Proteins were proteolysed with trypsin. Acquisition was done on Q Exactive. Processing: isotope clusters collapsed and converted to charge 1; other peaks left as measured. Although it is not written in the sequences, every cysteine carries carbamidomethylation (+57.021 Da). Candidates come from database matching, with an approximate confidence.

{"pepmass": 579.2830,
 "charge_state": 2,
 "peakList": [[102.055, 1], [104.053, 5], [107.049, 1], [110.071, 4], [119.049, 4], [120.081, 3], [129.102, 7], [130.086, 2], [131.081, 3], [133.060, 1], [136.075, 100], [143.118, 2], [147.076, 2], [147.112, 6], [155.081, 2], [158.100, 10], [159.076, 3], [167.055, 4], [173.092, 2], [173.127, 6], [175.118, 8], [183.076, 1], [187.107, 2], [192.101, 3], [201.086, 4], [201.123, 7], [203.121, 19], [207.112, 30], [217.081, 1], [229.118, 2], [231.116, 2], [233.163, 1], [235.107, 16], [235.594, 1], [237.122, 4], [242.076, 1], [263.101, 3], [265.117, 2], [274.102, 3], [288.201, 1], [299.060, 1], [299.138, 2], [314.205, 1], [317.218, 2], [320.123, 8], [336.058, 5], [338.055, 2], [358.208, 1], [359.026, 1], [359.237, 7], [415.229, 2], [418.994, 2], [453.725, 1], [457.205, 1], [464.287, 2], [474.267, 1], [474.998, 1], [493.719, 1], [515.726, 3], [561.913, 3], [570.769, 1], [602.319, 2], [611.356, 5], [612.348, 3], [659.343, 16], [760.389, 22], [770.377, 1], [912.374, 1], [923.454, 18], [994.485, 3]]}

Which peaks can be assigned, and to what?
int(TG-CO) = 131.081, immonium Y = 136.075, int(TG) = 159.076, y1 = 175.118, a2 = 207.112, b2 = 235.107, int(YT-CO) = 237.122, int(YT) = 265.117, y2 = 288.201, y3 = 359.237, y4 = 474.267, prec-NH3++ = 570.769, y5 = 602.319, y6 = 659.343, y7 = 760.389, y8 = 923.454, y9 = 994.485

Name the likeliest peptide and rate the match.
YAYTGQDAIR
Chance of being right: 0.99